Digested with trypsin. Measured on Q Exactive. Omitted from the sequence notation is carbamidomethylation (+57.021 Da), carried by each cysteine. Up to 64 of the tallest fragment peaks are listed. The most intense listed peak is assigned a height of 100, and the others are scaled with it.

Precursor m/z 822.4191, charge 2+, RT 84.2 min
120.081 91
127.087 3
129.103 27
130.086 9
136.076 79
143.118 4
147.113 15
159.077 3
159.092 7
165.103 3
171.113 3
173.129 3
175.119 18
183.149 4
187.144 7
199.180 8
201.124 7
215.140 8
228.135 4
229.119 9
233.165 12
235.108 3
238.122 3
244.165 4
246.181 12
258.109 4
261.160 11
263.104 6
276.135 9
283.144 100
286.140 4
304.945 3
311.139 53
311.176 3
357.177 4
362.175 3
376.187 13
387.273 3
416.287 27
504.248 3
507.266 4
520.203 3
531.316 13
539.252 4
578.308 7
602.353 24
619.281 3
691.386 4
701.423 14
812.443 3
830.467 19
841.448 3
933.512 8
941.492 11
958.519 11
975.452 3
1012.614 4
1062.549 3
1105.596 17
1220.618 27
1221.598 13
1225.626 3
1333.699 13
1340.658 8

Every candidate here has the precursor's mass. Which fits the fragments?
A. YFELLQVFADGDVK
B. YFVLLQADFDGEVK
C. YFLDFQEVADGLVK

Answer: C

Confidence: very strong
Ion assignments:
147.11	y1 +K
246.18	y2 +V
416.29	y4 +GL
531.32	y5 +D
602.35	y6 +A
701.42	y7 +V
830.47	y8 +E
958.52	y9 +Q
1105.60	y10 +F
1220.62	y11 +D
1333.70	y12 +L
311.14	b2 +YF
539.25	b4 +LD
129.10	y1-H2O
130.09	y1-NH3
812.44	y8-H2O
941.49	y9-NH3
283.14	a2
143.12	int(VA-CO)
171.11	int(VA)
201.12	int(LD-CO)
229.12	int(LD)
233.17	int(FL-CO)
235.11	int(DF-CO)
258.11	int(QE)
261.16	int(FL)
263.10	int(DF)
276.14	int(FQ)
286.14	int(VAD)
357.18	int(QEV)
376.19	int(FLD)
504.25	int(LDFQ)
520.20	int(DFQE)
120.08	immonium F
136.08	immonium Y